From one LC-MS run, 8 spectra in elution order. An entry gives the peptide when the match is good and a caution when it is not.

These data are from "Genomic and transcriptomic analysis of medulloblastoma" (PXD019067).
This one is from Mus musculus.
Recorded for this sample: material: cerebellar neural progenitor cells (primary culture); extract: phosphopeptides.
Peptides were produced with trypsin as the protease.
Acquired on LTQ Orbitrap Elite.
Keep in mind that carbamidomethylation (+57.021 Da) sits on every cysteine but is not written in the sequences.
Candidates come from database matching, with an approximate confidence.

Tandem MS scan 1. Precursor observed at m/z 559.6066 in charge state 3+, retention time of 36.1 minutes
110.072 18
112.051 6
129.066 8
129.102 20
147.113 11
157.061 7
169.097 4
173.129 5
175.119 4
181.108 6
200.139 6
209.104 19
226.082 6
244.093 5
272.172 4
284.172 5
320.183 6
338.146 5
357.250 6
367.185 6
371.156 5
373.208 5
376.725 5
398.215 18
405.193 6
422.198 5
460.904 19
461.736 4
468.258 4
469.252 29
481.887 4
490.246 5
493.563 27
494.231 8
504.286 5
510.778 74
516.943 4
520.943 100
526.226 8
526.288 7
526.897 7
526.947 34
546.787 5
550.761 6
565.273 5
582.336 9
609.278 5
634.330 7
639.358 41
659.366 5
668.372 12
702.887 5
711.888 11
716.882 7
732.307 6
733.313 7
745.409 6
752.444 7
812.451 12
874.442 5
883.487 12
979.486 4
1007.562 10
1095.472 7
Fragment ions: y7 (639.358), p-H3PO4 3+ (526.947), y5 (469.252), y1-H2O (129.102), y4 (398.215), H immonium (110.072), y14 2+ (668.372), y1 (147.113), y15 2+ (711.888), y11 (1007.562), y6 (582.336), b11 (1095.472), b2-H3PO4 (157.061), y8 (752.444), y7 2+ (320.183), y14-H2O 2+ (659.366), y2 (284.172), y15-H2O 2+ (702.887), y11 2+ (504.286), y8 2+ (376.725), b3-H3PO4 (244.093)
Ranked matches: {"SS(ph)SEAKPASLGLAGGHK": "45%", "S(ph)SSEAKPASLGLAGGHK": "45%", "SSS(ph)EAKPASLGLAGGHK": "10%"}
The fragments leave the site open.

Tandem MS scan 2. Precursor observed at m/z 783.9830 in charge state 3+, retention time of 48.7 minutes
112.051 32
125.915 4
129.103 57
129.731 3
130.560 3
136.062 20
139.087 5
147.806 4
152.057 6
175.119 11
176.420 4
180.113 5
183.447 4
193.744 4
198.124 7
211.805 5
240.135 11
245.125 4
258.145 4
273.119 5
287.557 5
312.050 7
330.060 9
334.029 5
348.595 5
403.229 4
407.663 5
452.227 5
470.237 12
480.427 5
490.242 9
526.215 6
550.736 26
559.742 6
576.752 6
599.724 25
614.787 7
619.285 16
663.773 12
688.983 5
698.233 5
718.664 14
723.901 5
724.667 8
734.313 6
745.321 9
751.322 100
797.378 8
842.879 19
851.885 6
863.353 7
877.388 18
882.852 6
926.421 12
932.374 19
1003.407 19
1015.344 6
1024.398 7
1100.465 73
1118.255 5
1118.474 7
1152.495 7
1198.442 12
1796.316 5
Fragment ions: p-H3PO4 3+ (751.322), y9-H3PO4 (1100.465), y9-H3PO4 2+ (550.736), y9 2+ (599.724), y14-H3PO4 2+ (842.879), y8-H3PO4 (1003.407), y7-H3PO4 (932.374), y4 (619.285), b10-H3PO4 (926.421), y10 2+ (663.773), b6-H3PO4 (470.237), y9 (1198.442), y1 (175.119), int EK-H2O (240.135), y3 (490.242), b9-H3PO4 (797.378), b10 (1024.398), b11 (1152.495), y6 (863.353), y10-H3PO4 2+ (614.787), b11 2+ (576.752), y5 (734.313), b4 (273.119), a4 (245.125), int EK (258.145)
Ranked matches: {"AGGSKS(ph)PTEEKPAS(ph)EDEWER": "90%"}

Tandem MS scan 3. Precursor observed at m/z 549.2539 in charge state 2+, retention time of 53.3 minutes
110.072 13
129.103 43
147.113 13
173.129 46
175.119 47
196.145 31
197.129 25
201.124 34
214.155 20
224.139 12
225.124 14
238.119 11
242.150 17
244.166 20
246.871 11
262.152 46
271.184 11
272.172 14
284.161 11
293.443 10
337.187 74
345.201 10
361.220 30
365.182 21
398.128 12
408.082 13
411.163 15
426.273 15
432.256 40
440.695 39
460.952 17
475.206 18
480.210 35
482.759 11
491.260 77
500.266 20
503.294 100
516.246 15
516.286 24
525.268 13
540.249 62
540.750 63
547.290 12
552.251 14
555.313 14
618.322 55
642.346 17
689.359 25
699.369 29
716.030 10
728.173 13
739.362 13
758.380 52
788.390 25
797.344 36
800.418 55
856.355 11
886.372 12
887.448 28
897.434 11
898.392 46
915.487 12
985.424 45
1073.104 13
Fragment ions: y5 (503.294), p-H2O 2+ M+1 (540.750), p-H2O 2+ (540.249), y6 (618.322), y8-H3PO4 (758.380), y1 (175.119), y2 (262.152), y4 (432.256), y3 (361.220), y7 (689.359), a2 (214.155), p-H3PO4 2+ (500.266), b2 (242.150), b2-NH3 (225.124), b2-H2O (224.139), y8 (856.355)
Ranked matches: {"QLS(ph)ADAAVSR": "99%"}

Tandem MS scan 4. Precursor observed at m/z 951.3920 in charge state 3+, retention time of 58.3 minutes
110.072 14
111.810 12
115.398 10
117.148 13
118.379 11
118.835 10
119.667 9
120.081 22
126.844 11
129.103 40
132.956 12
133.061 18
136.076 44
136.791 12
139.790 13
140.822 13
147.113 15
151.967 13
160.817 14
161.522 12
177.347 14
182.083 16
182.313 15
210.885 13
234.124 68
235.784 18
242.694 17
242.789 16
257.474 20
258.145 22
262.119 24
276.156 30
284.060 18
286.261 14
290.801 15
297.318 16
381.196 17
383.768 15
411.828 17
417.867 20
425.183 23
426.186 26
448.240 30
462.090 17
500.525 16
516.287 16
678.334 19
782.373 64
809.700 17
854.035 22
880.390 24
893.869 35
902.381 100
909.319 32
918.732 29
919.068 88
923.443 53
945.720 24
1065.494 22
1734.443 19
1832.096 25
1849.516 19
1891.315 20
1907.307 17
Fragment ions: p-H3PO4 3+ M+1 (919.068), y14 2+ (782.373), y17 2+ (923.443), y1-H2O (129.103), b8-H3PO4 (909.319), y4 (448.240), y2 (276.156), p-H3PO4 3+ (918.732), p-NH3 3+ (945.720), y2-H2O (258.145), y20-H3PO4 2+ (1065.494), y6 (678.334), y1 (147.113), H immonium (110.072)
Ranked matches: {"DCPDHSQS(ph)PGQPSKDEDTLTEATEK": "60%", "DCPDHS(ph)QSPGQPSKDEDTLTEATEK": "30%"}
The fragments leave the site open.

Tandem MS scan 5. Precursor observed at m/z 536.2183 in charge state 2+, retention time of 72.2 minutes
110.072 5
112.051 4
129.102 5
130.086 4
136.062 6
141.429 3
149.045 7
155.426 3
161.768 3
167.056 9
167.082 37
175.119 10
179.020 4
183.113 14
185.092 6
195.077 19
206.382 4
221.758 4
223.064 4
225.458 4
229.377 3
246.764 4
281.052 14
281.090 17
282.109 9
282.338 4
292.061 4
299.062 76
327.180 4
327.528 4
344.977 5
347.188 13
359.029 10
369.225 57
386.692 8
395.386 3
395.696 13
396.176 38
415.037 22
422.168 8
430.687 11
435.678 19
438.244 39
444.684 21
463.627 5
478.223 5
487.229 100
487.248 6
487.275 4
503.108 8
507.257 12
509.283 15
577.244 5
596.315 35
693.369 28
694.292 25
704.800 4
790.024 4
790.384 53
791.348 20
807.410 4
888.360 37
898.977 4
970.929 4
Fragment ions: p-H3PO4 2+ (487.229), y3 (369.225), y4-H3PO4 (438.244), y7 2+ (396.176), int PS-H2O (167.082), y6-H3PO4 (596.315), y7-H3PO4 (693.369), y6 (694.292), y7 (791.348), b2 (281.090), y5-H3PO4 (509.283), b2-H3PO4 (183.113), y7-H3PO4 2+ (347.188), y8-H3PO4 2+ (430.687), y1 (175.119), int PS (185.092)
Ranked matches: {"LS(ph)PSAS(ph)PPR": "99%"}

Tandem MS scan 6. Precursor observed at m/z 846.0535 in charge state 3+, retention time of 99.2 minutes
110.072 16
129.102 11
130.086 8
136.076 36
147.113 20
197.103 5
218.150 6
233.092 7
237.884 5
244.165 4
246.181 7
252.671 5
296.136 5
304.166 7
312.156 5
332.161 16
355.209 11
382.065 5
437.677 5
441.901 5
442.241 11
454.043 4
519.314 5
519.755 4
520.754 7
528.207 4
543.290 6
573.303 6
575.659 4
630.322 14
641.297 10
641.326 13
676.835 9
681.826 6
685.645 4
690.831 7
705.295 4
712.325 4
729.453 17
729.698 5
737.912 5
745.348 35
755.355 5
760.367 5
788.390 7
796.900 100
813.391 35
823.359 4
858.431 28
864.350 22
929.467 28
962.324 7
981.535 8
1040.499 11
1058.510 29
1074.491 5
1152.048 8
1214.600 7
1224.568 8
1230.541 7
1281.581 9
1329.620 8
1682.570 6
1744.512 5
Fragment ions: Y immonium (136.076), p-H3PO4 3+ (813.391), y7 (745.348), y10 (1058.510), y8 (858.431), y9 (929.467), y1 (147.113), H immonium (110.072), b3-H3PO4 (332.161), y6 (630.322), y10-H2O (1040.499), y4 (442.241), y3 (355.209), y1-H2O (129.102), b12-H3PO4 2+ (641.297), b12-H3PO4 (1281.581), b11-H3PO4 (1224.568), y1-NH3 (130.086), y13 (1329.620), b2-H3PO4 (233.092), y12 (1214.600), y10-H2O 2+ (520.754), b13-H3PO4 2+ (690.831), y5 (543.290), b5-H3PO4 (573.303), y2 (218.150), int SHA (296.136), b14-H3PO4 2+ (755.355), b9-H3PO4 2+ (519.755)
Ranked matches: {"YS(ph)VLQQHAEADGVEALDSTSHAK": "99%"}

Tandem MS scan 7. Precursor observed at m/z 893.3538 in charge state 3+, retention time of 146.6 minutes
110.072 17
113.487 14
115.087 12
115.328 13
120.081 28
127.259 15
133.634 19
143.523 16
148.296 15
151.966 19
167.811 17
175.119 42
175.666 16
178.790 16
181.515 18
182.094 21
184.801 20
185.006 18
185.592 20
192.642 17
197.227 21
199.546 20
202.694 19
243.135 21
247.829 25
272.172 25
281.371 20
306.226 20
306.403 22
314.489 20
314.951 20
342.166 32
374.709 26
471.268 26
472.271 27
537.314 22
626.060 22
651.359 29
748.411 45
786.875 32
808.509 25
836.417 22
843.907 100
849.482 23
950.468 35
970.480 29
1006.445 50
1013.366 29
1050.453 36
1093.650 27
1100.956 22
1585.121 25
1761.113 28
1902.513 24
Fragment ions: y8 (748.411), y1 (175.119), y7 (651.359), F immonium (120.081), y8 2+ (374.709), y2 (272.172), y5 (537.314)
Ranked matches: {"QRPS(ph)YDVFEDS(ph)DDSEPGGPPAPR": "15%", "QRPS(ph)Y(ph)DVFEDSDDSEPGGPPAPR": "15%", "QRPSY(ph)DVFEDS(ph)DDSEPGGPPAPR": "10%", "QRPS(ph)YDVFEDSDDS(ph)EPGGPPAPR": "10%"}
The fragments leave the site open.

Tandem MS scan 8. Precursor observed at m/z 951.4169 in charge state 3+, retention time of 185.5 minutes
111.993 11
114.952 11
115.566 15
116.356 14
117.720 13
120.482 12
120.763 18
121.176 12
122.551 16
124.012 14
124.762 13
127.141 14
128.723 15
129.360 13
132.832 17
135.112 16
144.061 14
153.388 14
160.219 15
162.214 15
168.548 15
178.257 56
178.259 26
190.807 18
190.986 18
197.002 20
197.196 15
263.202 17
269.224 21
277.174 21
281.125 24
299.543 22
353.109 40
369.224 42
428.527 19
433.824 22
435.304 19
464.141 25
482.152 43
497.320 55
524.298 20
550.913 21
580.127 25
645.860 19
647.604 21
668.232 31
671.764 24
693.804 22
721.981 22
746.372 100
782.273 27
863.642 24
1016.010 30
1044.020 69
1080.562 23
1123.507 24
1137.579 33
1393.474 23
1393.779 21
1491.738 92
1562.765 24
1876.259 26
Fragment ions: y14 2+ (746.372), y14 (1491.738), y21 2+ (1044.020), y4 (497.320), b5-H3PO4 (482.152), y3 (369.224), b4-H3PO4 (353.109), y10 (1137.579), b6-H3PO4 (668.232), b8-H3PO4 (782.273), b5 (580.127), y15 (1562.765), y9 (1080.562)
Ranked matches: {"(pyro)-QGS(ph)DEWGGPAELAPGEAGPGWQDKPPR": "90%"}